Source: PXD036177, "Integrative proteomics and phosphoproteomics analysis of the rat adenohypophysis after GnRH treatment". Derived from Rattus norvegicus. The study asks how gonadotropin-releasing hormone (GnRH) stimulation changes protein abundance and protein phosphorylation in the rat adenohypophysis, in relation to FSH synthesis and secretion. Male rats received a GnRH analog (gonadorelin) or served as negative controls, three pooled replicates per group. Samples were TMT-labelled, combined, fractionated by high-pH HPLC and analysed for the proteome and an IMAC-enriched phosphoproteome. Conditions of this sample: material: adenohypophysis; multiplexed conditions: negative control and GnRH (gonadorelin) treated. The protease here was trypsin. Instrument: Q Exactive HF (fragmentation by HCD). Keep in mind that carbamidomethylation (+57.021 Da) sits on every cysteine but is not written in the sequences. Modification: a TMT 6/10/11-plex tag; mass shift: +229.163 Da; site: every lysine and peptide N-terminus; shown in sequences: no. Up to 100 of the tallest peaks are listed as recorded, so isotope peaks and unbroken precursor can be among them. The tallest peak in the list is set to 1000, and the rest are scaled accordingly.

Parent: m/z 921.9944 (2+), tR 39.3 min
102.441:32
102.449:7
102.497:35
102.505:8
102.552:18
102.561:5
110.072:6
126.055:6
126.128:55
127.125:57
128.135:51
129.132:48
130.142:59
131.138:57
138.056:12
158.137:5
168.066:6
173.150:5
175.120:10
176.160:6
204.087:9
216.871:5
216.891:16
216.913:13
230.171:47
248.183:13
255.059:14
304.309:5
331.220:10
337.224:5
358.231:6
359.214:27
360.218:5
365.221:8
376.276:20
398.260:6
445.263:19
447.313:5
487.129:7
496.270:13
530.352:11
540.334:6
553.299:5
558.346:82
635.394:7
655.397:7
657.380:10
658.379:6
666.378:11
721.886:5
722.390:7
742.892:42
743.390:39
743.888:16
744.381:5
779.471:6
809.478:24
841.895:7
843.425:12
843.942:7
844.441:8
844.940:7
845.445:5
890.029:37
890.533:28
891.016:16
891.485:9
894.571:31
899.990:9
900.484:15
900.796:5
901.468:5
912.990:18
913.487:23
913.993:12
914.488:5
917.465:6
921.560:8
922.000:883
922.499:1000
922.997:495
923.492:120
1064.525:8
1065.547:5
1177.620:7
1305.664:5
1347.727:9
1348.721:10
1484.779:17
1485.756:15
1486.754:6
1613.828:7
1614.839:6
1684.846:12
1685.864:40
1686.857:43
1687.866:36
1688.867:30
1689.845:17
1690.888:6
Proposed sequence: EHGLIFMETSAK with a sodium ion in place of a proton (+21.982 Da) (unlocalised)
Confidence: high, 90%
Other contenders: none
Peak labels: imm H (110.072) | tag reporter (126.128) | tag reporter (127.125) | tag reporter (128.135) | tag reporter (129.132) | tag reporter (130.142) | tag reporter (131.138) | tag ion (230.171) | a1 (331.220) | b1 (359.214) | b1 isotope (360.218) | y1 (376.276) | y2 (447.313) | b2 (496.270) | b3 (553.299) | y4 (635.394) | b4 (666.378) | y11 2+ (742.892) | y11 2+ isotope (743.390) | y11 2+ 2nd isotope (743.888) | b5 (779.471) | parent-H2O 2+ (912.990) | parent-NH3 2+ (913.487) | parent-NH3 2+ isotope (913.993) | parent-NH3 2+ 2nd isotope (914.488) | y6 (917.465) | parent 2+ (922.000) | parent 2+ isotope (922.499) | parent 2+ 2nd isotope (922.997) | parent 2+ 3rd isotope (923.492) | y7 (1064.525) | y8 (1177.620) | y10 (1347.727) | y10 isotope (1348.721) | y11 (1484.779)